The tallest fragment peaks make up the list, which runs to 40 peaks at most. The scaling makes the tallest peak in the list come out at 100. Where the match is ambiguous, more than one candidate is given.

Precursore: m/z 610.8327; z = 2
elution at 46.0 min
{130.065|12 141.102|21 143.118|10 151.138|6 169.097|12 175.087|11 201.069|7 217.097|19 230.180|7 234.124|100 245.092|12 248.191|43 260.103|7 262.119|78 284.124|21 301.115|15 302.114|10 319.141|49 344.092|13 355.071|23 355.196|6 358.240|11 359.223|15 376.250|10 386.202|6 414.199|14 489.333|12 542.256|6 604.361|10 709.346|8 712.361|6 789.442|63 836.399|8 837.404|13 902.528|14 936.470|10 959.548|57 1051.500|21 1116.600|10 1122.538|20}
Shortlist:
1) NFGIGQDIQPK[Label:2H(4)]	secure
Elemental formula: C54H81[2H]4N15O17; Calculated mass: 1219.6499 Da; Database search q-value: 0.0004; Protein: Large ribosomal subunit protein eL8 (RPL7A, P62424); Location: 38-48; Protein's organism: Homo sapiens; Stretches of unproven order: N1-F2, G5-Q6
Annotation: 151.14 [y(1)] | 248.19 [y(2)] | 376.25 [y(3)] | 489.33 [y(4)] | 604.36 [y(5)] | 789.44 [y(7)] | 902.53 [y(8)] | 959.55 [y(9)] | 262.12 [b(2)] | 319.14 [b(3)] | 230.18 [y(2)-H2O] | 358.24 [y(3)-H2O] | 359.22 [y(3)-NH3] | 245.09 [b(2)-NH3] | 302.11 [b(3)-NH3] | 234.12 [a(2)] | 301.12 [GQD internal] | 414.20 [IGQD internal]

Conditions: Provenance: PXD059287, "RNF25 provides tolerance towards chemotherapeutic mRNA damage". Species sampled: Homo sapiens. Recorded for this sample: strain: HAP1; material: cells; dose: 5 µM; time: 4 hours; extract: diGly (ubiquitin remnant) peptide enrichment. Protease: trypsin. The measurements used Q Exactive Plus as the mass spectrometer and HCD for fragmentation.